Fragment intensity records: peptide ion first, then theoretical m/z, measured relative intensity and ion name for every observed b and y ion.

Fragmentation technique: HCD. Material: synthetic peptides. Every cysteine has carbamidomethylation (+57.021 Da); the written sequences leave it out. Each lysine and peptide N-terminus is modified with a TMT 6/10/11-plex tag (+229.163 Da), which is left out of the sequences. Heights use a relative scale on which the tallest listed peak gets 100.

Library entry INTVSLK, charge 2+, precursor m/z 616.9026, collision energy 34
343.254 = 100 = b1 / 376.276 = 71 = y1
457.297 = 38 = b2 / 489.360 = 29 = y2
558.345 = 44 = b3 / 576.392 = 100 = y3
657.413 = 53 = b4 / 675.460 = 36 = y4
744.445 = 30 = b5 / 776.508 = 29 = y5
857.529 = 19 = b6 / 890.551 = 88 = y6

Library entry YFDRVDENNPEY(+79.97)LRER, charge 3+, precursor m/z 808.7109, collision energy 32
175.119 = 39 = y1 / 304.162 = 12 = y2
393.234 = 7 = b1 / 406.219 = 10 = b4^2
408.692 = 4 = y5^2 / 513.266 = 100 = b6^2
521.740 = 15 = y7^2 / 577.788 = 21 = b7^2
634.809 = 15 = b8^2 / 655.329 = 24 = b3
691.831 = 54 = b9^2 / 700.304 = 7 = y10^2
804.878 = 24 = b11^2 / 816.376 = 9 = y5
885.402 = 11 = y13^2 / 926.393 = 5 = b12^2
1025.525 = 11 = b6 / 1042.472 = 21 = y7
1125.507 = 17 = b15^2 / 1270.558 = 6 = y9
1399.600 = 9 = y10

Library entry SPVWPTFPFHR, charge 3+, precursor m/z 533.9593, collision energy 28
175.119 = 7 = y1 / 278.653 = 16 = y4^2
312.178 = 3 = y2 / 317.202 = 8 = b1
352.187 = 6 = y5^2 / 414.255 = 1 = b2
451.238 = 25 = y7^2 / 459.246 = 5 = y3
513.323 = 100 = b3 / 544.277 = 4 = y8^2
556.299 = 53 = y4 / 699.403 = 63 = b4
703.367 = 19 = y5 / 804.415 = 18 = y6
897.503 = 5 = b6 / 901.468 = 35 = y7
1044.572 = 1 = b7

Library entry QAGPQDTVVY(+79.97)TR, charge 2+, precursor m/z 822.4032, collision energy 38
175.119 = 36 = y1 / 276.167 = 13 = y2
358.229 = 100 = b1 / 429.266 = 54 = b2
486.287 = 42 = b3 / 519.196 = 18 = y3
579.763 = 1 = y9^2 / 583.340 = 2 = b4
618.265 = 15 = y4 / 711.399 = 11 = b5
717.333 = 10 = y5 / 818.381 = 63 = y6
826.426 = 45 = b6 / 927.473 = 15 = b7
933.408 = 10 = y7 / 1026.542 = 16 = b8
1125.610 = 11 = b9 / 1158.519 = 13 = y9
1215.541 = 17 = y10 / 1286.578 = 21 = y11
1368.640 = 2 = b10

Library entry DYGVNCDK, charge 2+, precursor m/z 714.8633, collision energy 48
345.197 = 100 = b1 / 376.276 = 47 = y1
491.303 = 7 = y2 / 508.260 = 22 = b2
565.282 = 47 = b3 / 651.333 = 5 = y3
664.350 = 8 = b4 / 765.376 = 5 = y4
778.393 = 5 = b5 / 921.466 = 2 = y6
1053.451 = 2 = b7

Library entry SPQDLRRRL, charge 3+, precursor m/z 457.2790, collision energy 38
132.102 = 2 = y1 / 222.656 = 2 = y3^2
288.203 = 8 = y2 / 300.706 = 34 = y4^2
317.202 = 42 = b1 / 357.248 = 84 = y5^2
414.762 = 1 = y6^2 / 444.304 = 4 = y3
463.766 = 6 = b6^2 / 527.317 = 4 = y8^2
541.817 = 14 = b7^2 / 542.314 = 19 = b3
657.341 = 100 = b4 / 770.425 = 1 = b5
926.526 = 1 = b6

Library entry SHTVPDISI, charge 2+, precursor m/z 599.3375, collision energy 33
132.102 = 4 = y1 / 219.134 = 21 = y2
317.202 = 2 = b1 / 327.692 = 24 = b4^2
332.218 = 4 = y3 / 376.219 = 2 = b5^2
433.732 = 55 = b6^2 / 454.261 = 7 = b2
490.274 = 11 = b7^2 / 533.790 = 8 = b8^2
544.298 = 26 = y5 / 555.309 = 30 = b3
654.377 = 100 = b4 / 866.457 = 18 = b6
979.541 = 5 = b7

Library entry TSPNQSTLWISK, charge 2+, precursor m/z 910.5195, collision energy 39
331.218 = 57 = b1 / 376.276 = 51 = y1
418.250 = 74 = b2 / 463.308 = 100 = y2
532.321 = 3 = y7^2 / 576.392 = 53 = y3
629.346 = 20 = b4 / 757.404 = 24 = b5
762.471 = 62 = y4 / 844.436 = 19 = b6
875.555 = 24 = y5 / 945.484 = 35 = b7
976.603 = 18 = y6 / 1058.568 = 47 = b8
1063.635 = 20 = y7 / 1191.693 = 7 = y8
1244.647 = 27 = b9 / 1305.736 = 6 = y9
1357.731 = 15 = b10 / 1402.789 = 17 = y10
1444.763 = 3 = b11 / 1489.821 = 6 = y11

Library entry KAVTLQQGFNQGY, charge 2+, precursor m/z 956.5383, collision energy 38
182.081 = 37 = y1 / 239.103 = 9 = y2
367.161 = 9 = y3 / 481.204 = 4 = y4
550.366 = 100 = b6^2 / 587.428 = 64 = b1
614.395 = 71 = b7^2 / 642.906 = 89 = b8^2
658.465 = 49 = b2 / 685.294 = 1 = y6
716.440 = 15 = b9^2 / 757.534 = 48 = b3
773.461 = 22 = b10^2 / 837.491 = 4 = b11^2
858.581 = 47 = b4 / 971.665 = 34 = b5
1099.724 = 39 = b6 / 1227.782 = 13 = b7
1284.804 = 11 = b8 / 1431.872 = 2 = b9

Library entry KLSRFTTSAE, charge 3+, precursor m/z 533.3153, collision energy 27
148.060 = 100 = y1 / 219.098 = 41 = y2
294.218 = 20 = b1^2 / 306.130 = 7 = y3
350.760 = 8 = b2^2 / 394.276 = 3 = b3^2
472.326 = 13 = b4^2 / 596.384 = 7 = b6^2
646.908 = 16 = b7^2 / 690.424 = 57 = b8^2
725.943 = 79 = b9^2 / 1011.511 = 8 = y9

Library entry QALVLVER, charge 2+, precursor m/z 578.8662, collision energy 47
175.119 = 100 = y1 / 304.162 = 8 = y2
358.229 = 45 = b1 / 403.230 = 7 = y3
429.266 = 65 = b2 / 516.314 = 7 = y4
542.350 = 92 = b3 / 615.382 = 5 = y5
641.418 = 57 = b4 / 728.466 = 4 = y6
754.502 = 14 = b5 / 799.504 = 10 = y7

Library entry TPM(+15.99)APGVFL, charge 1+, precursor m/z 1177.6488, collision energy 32
279.170 = 7 = y2 / 331.218 = 100 = b1
378.239 = 1 = y3 / 428.271 = 2 = b2
532.313 = 80 = y5 / 575.306 = 27 = b3
603.350 = 19 = y6 / 646.343 = 45 = b4
743.396 = 1 = b5 / 800.417 = 6 = b6
847.438 = 16 = y8 / 899.486 = 11 = b7
1046.554 = 5 = b8